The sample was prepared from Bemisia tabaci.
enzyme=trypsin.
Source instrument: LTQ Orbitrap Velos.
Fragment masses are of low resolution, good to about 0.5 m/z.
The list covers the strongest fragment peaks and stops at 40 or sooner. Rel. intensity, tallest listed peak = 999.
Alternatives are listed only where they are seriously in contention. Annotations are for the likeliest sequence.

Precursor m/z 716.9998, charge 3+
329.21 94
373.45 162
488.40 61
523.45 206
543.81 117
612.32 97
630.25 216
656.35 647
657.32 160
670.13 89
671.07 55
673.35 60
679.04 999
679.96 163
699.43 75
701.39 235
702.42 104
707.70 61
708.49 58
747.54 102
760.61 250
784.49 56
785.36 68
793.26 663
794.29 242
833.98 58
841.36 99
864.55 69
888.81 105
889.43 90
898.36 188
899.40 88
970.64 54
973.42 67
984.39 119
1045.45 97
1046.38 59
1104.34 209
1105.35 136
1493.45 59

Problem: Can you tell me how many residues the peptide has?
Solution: 19 residues in total.

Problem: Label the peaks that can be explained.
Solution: y6 = 656.35; y7 +Q = 784.49; y8 +G = 841.36; y9 +G = 898.36; y10 +F = 1045.45; y10^2 = 523.45; y13^2 +PTI = 679.04; y14^2 +Y = 760.61; y15^2 +F = 833.98; b6 = 793.26; b9 +PTI = 1104.34; b13^2 = 747.54; b16^2 +PAD = 888.81; b9-H2O^2 = 543.81; b5 or y12^2 = 630.25; y6 M+1 = 657.32; b6 M+1 = 794.29; y9 M+1 = 899.40; y10 M+1 = 1046.38; b9 M+1 = 1105.35

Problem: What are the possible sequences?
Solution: FGDYFYPTIFGGQPADPEK
Estimated confidence: very high

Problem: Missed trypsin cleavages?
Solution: No missed cleavages.

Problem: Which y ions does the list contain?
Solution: y6, y7, y8, y9, y10, y13, y14 and y15.

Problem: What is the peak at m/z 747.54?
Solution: The signal at m/z 747.54 corresponds to b13^2, namely the first 13 residues (FGDYFYPTIFGGQ), charge 2+.